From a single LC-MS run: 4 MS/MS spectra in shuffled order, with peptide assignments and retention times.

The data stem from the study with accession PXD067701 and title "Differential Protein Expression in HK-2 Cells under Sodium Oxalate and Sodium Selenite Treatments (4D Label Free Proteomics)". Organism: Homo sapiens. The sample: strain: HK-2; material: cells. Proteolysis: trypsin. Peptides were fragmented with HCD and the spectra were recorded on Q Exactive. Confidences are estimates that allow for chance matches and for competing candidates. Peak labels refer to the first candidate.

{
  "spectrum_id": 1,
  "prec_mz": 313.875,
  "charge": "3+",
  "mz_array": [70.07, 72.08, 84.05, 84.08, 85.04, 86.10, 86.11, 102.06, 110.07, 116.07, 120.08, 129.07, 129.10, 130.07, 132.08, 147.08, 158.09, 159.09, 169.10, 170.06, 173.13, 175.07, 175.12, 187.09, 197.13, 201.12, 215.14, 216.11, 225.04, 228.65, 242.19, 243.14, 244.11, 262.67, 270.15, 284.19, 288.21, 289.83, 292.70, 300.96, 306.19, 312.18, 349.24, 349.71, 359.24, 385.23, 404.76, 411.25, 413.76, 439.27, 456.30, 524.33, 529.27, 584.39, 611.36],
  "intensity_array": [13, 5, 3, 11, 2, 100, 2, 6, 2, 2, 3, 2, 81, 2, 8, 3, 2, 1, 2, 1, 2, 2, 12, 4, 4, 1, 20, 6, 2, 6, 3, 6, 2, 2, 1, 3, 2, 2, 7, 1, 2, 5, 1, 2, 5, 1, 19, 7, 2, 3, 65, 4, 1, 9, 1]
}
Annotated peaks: 70.07: imm P | 84.05: imm E-18 | 84.08: imm K-17 | 86.10: imm L/I | 102.06: imm E | 158.09: y1-17 | 169.10: int PA | 175.12: y1 | 215.14: a2 | 228.65: y4(2+) | 243.14: b2 | 284.19: y5-17(2+) | 288.21: y2 | 292.70: y5(2+) | 349.24: y6(2+) | 359.24: y3 | 404.76: y7-18(2+) | 413.76: y7(2+) | 439.27: y4-17 | 456.30: y4 | 584.39: y5
Candidate peptides:
  LEIKPAIR, probability 0.99
Elution time: 21.5 minutes

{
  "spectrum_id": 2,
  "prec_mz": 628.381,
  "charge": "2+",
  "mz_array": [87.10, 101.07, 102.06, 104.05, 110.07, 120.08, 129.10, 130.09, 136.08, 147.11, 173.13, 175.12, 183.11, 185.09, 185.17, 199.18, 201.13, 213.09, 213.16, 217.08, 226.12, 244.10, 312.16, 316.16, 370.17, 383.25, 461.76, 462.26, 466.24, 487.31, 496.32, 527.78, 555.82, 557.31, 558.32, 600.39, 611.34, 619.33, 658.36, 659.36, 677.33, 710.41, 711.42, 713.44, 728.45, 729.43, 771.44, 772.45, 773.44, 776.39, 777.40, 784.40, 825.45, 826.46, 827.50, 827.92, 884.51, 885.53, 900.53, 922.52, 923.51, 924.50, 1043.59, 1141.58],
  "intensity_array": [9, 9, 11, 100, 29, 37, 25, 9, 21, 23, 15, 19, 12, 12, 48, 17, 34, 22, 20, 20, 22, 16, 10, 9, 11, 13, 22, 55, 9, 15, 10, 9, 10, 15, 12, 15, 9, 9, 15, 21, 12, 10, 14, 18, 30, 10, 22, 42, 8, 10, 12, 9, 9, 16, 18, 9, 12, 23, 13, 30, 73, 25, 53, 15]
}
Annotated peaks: 101.07: imm Q | 102.06: imm E | 175.12: y1 | 185.17: a2 | 213.16: b2 | 487.31: y4 | 600.39: y5 | 711.42: y6-17 | 728.45: y6 | 1043.59: y9
Candidate peptides:
  LVSEVQIAQLR, probability 0.99
Elution time: 48.6 minutes

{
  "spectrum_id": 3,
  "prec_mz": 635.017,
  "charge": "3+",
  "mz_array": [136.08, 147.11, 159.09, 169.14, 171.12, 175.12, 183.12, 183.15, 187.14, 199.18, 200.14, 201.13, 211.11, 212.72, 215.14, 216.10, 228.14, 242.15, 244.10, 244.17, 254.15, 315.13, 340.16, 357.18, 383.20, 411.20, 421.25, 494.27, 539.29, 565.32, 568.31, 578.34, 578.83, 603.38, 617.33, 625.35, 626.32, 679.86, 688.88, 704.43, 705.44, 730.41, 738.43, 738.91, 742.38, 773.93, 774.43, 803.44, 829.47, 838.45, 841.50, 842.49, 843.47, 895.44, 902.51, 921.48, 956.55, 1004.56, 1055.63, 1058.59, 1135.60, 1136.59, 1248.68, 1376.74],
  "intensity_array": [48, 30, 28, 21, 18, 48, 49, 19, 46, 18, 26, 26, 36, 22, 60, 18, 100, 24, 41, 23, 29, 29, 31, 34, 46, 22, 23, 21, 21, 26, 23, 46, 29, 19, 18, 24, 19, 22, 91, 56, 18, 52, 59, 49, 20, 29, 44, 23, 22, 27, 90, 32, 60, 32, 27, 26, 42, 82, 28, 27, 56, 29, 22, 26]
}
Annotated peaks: 136.08: imm Y | 175.12: y1 | 200.14: a2 | 211.11: b2-17 | 228.14: b2 | 242.15: int GAL | 315.13: int NEA | 340.16: b3-17 | 357.18: b3 | 421.25: y7(2+) | 494.27: y8-17(2+) | 568.31: y9(2+) | 603.38: y5 | 679.86: y12-18(2+) | 688.88: y12(2+) | 704.43: y6 | 738.43: y13(2+) | 773.93: y14(2+) | 774.43: y14(2+)+i | 838.45: y15(2+) | 841.50: y7 | 1004.56: y8 | 1135.60: y9 | 1248.68: y10 | 1376.74: y12
Candidate peptides:
  LNEAVGALMYHTITLTR, probability 0.99
Elution time: 90.2 minutes

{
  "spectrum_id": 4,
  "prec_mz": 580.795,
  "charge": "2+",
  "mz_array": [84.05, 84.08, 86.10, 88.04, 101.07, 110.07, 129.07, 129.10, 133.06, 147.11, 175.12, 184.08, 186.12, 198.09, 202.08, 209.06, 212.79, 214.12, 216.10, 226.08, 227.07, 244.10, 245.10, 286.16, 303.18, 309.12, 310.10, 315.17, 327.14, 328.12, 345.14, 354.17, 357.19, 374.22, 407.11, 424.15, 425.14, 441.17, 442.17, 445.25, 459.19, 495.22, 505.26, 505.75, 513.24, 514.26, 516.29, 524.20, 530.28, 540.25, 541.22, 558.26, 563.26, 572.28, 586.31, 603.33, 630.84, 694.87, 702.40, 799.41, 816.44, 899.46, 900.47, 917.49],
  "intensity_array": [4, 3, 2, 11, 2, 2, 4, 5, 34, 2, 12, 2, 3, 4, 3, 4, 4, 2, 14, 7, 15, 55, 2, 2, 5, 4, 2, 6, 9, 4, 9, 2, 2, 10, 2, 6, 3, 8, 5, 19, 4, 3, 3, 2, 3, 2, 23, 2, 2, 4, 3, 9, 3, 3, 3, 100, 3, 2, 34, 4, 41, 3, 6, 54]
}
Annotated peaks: 84.05: imm Q-17 | 88.04: a1 | 101.07: imm Q | 175.12: y1 | 216.10: a2 | 226.08: b2-18 | 227.07: b2-17 | 244.10: b2 | 286.16: y2-17 | 303.18: y2 | 315.17: int TNV | 327.14: b3-18 | 328.12: b3-17 | 345.14: b3 | 357.19: y3-17 | 374.22: y3 | 441.17: b4-18 | 442.17: b4-17 | 445.25: y4 | 459.19: b4 | 514.26: y10-18(2+) | 516.29: y5 | 540.25: b5-18 | 541.22: b5-17 | 558.26: b5 | 572.28: p-17(2+) | 586.31: y6-17 | 603.33: y6 | 702.40: y7 | 799.41: y8-17 | 816.44: y8 | 900.47: y9-17 | 917.49: y9
Candidate peptides:
  DQTNVSAAAQR, probability 0.99
Elution time: 14.6 minutes